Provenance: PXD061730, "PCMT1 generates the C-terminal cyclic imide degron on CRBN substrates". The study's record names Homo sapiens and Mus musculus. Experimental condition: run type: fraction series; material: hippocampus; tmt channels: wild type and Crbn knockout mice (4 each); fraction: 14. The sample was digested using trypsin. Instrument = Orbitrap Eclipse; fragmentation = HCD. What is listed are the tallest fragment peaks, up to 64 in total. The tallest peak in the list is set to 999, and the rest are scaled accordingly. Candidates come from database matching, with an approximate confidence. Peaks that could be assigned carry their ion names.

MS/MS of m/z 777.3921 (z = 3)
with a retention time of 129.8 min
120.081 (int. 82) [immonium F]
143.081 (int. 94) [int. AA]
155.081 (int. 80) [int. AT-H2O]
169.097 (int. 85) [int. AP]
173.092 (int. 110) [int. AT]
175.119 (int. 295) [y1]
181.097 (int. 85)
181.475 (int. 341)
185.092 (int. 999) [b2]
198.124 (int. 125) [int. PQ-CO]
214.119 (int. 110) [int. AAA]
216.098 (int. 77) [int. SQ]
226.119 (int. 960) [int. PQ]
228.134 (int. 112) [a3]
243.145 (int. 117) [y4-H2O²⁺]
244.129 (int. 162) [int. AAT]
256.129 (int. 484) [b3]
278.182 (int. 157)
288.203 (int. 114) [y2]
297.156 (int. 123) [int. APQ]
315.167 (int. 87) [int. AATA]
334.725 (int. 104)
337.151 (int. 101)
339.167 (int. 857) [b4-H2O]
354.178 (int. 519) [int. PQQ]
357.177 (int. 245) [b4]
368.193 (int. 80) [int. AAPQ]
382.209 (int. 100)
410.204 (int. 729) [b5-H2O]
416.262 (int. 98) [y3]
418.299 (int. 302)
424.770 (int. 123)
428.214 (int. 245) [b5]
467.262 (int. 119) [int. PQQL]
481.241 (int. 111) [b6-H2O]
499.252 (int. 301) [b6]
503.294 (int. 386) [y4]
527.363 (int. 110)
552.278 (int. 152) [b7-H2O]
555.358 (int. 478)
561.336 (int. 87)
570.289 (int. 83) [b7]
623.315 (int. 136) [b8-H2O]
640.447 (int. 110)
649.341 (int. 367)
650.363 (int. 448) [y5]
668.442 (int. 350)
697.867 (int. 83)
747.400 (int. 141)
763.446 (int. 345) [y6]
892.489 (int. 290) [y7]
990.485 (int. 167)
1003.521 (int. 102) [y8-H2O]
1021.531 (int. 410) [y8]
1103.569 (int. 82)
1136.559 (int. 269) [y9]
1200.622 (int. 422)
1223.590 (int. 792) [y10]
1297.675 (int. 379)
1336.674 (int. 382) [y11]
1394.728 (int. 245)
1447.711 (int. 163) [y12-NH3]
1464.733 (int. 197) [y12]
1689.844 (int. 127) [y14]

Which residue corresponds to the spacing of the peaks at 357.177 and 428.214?
The gap amounts to 71.037; the matching residue is alanine (A) at residue mass 71.037.

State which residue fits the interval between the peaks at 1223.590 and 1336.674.
A residue mass of 113.084, that of leucine or isoleucine (L/I), matches the observed gap of 113.084.

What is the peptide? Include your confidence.
[Acetyl]-AAATAAAAPQQLSDEELFSQLR (0.99)
Further peaks fit a co-eluting peptide: [TMTpro]-LHLPTAPPPLNEGESLVSR/3 at m/z 777.77, with b2 555.36, y5 561.34, b3 668.44, y7 747.40, y9 990.49, y10 1103.57, y11 1200.62, y12 1297.68, y13 1394.73